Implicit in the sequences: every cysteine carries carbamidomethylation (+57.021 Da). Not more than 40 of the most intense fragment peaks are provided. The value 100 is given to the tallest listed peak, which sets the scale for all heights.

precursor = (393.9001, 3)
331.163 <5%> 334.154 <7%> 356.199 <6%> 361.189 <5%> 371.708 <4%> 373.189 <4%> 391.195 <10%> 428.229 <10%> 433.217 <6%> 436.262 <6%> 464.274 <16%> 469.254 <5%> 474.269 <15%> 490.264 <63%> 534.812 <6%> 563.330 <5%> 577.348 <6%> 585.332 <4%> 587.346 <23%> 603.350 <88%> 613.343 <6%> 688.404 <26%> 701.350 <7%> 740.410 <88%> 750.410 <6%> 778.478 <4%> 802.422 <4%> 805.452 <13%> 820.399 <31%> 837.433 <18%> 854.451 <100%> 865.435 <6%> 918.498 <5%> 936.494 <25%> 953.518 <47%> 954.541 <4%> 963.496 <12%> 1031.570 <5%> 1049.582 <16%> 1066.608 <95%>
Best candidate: ILVNHLVESR
Assignment confidence: confident
Modifications: none; Calculated monoisotopic mass: 1178.6772 Da; Precursor error: +1.1 ppm; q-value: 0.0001; Order taken from the database: E8-R10
Fragment matches: 391.195 y_3; 490.264 y_4; 603.350 y_5; 740.410 y_6; 854.451 y_7; 953.518 y_8; 1066.608 y_9; 577.348 b_5; 373.189 y_3-H2O; 585.332 y_5-H2O; 837.433 y_7-NH3; 936.494 y_8-NH3; 1049.582 y_9-NH3

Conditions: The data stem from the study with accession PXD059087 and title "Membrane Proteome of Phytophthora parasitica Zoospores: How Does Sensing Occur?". The sample analysed here came from Phytophthora nicotianae. Proteolysis: trypsin. Acquired on timsTOF Pro.